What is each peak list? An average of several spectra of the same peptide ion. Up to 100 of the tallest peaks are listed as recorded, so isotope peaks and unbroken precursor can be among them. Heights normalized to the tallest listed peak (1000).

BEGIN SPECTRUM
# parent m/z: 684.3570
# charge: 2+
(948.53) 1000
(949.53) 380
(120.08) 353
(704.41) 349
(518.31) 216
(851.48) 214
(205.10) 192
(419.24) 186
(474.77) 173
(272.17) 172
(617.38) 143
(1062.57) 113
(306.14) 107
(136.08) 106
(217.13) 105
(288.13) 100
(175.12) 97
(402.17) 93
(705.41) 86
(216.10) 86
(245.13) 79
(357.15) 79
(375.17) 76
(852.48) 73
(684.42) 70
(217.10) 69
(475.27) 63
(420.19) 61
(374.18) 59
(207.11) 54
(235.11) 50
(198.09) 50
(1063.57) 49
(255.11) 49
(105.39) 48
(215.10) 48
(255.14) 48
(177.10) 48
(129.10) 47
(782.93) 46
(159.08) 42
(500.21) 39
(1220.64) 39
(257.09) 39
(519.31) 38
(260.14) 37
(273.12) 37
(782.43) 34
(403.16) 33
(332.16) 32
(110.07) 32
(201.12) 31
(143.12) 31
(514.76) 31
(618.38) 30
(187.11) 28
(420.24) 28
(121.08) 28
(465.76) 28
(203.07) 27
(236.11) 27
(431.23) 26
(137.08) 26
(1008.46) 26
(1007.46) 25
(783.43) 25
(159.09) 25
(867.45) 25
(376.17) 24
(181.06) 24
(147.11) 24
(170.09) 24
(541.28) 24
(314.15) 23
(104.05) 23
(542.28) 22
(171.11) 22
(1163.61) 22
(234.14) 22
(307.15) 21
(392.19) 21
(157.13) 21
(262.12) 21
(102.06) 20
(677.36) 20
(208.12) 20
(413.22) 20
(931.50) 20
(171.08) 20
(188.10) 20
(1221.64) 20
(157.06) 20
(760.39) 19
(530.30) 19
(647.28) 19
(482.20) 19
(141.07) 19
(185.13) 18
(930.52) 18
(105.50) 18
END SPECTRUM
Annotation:
- 147.11: y1
- 948.53: y8
- 474.77: y8(2+)
- 1062.57: y9
- 1220.64: y11
- 235.11: b2
- 306.14: b3
- 420.19: b4
- 431.23: b8(2+)
- 129.10: y1-18
- 930.52: y8-18
- 931.50: y8-17
- 465.76: y8-18(2+)
- 217.10: b2-18
- 288.13: b3-18
- 402.17: b4-18
- 403.16: b4-17
- 207.11: a2
- 392.19: a4
- 255.11: SAN-18 internal
- 273.12: SAN internal
- 120.08: Imm-F
- 159.09: Imm-W
- 121.08: Imm-F iso1
- 208.12: a2 iso1
- 307.15: b3 iso1
- 475.27: y8(2+) iso1
- 949.53: y8 iso1
- 1063.57: y9 iso1
- 1221.64: y11 iso1
First choice: FSANTALRSSWK
Reliability: 99%
PTMs: none
Molecular formula: C61H94N18O18
Theoretical neutral mass: 1366.6993 Da
Share of listed intensity explained: 45%
Residues whose order the peaks leave open: T5-R8, S9-W11

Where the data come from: This one is from Escherichia coli. Fragmentation was carried out by HCD.